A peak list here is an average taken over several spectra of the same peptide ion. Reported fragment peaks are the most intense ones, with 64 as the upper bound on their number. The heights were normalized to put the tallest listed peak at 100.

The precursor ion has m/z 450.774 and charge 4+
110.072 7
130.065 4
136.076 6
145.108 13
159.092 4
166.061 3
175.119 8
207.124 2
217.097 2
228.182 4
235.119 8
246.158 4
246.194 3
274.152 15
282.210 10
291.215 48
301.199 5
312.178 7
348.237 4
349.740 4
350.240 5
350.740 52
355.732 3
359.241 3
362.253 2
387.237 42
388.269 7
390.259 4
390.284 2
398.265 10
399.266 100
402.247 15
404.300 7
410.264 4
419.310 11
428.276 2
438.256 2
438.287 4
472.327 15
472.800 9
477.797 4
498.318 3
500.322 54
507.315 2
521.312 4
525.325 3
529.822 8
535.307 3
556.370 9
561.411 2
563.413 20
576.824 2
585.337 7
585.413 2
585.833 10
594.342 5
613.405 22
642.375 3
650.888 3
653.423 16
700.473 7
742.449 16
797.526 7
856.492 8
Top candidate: (+144.10)-ELILENFPHK(+144.10)K(+144.10) [confident, 99%]
Residues the ladder does not order: none
Assigned peaks:
291.22: y1 +K(+144.10)
563.41: y2 +K(+144.10)
282.21: y2^2
700.47: y3 +H
350.74: y3^2
797.53: y4 +P
399.27: y4^2
472.80: y5^2 +F
529.82: y6^2 +N
594.34: y7^2 +E
650.89: y8^2 +L
274.15: b1 +(+144.10)-E
387.24: b2 +L
500.32: b3 +I
613.41: b4 +L
742.45: b5 +E
856.49: b6 +N
521.31: y6-NH3^2
585.34: y7-H2O^2
585.83: y7-NH3^2
642.38: y8-NH3^2
246.16: a1
359.24: a2
472.33: a3
585.41: a4
207.12: PH-CO internal
235.12: PH internal
410.26: HK(+144.10) internal
507.32: PHK(+144.10) internal
110.07: imm(H)
145.11: whole tag

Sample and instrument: Biological source: Plasmodium falciparum. Tandem mass spectra were obtained by HCD.